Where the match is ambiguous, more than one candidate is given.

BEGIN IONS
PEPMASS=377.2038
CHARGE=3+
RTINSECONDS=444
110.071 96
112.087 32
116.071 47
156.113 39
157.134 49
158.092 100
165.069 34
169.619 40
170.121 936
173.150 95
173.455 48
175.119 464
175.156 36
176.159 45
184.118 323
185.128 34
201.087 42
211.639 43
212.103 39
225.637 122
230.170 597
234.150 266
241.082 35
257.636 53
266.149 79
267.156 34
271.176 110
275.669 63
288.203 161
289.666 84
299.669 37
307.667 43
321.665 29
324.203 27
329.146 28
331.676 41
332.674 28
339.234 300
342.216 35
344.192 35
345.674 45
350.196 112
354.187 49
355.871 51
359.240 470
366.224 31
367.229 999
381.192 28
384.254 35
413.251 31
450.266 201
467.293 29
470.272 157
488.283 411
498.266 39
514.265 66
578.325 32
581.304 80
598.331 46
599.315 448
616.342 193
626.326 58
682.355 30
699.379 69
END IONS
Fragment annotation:
110.071 → imm. H
112.087 → imm. R-NH3
157.134 → int AL-CO
158.092 → y1-NH3+
175.119 → y1+
184.118 → b1++
185.128 → int AL
201.087 → int EA
230.170 → intact tag
257.636 → b2++
271.176 → y2-NH3+
288.203 → y2+
299.669 → y5-H2O++
321.665 → b3++
329.146 → int QEA
339.234 → a1+
342.216 → y3-NH3+
355.871 → precursor-CH4SO+++
359.240 → y3+
367.229 → b1+
450.266 → b2-CH4SO+
470.272 → y4-H2O+
488.283 → y4+
514.265 → b2+
578.325 → b3-CH4SO+
598.331 → y5-H2O+
599.315 → y5-NH3+
616.342 → y5+
699.379 → y6-CH4SO+
Assignment: [TMT6plex]-HM[Oxidation]QEALR
Match confidence: 99%
PTMs: a TMT 6/10/11-plex tag on the N-terminus and oxidation on M2
Molecular formula: C44[13C]4H81N14[15N]O14S
Calculated mass: 1128.5913 Da
Precursor mass error: -1.5 ppm
Matched intensity: 67%
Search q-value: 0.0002
Protein match: L-amino-acid oxidase (IL4I1, Q96RQ9)
Organism: Homo sapiens
Measured neutral mass: 1128.590 Da

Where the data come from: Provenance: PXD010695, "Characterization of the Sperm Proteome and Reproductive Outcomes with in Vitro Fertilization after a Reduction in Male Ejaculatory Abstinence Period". Species sampled: Homo sapiens. The sample: material: sperm from semen; clinical group: normal. Protein digestion was performed with trypsin. Spectra from Orbitrap Fusion, fragmentation method HCD.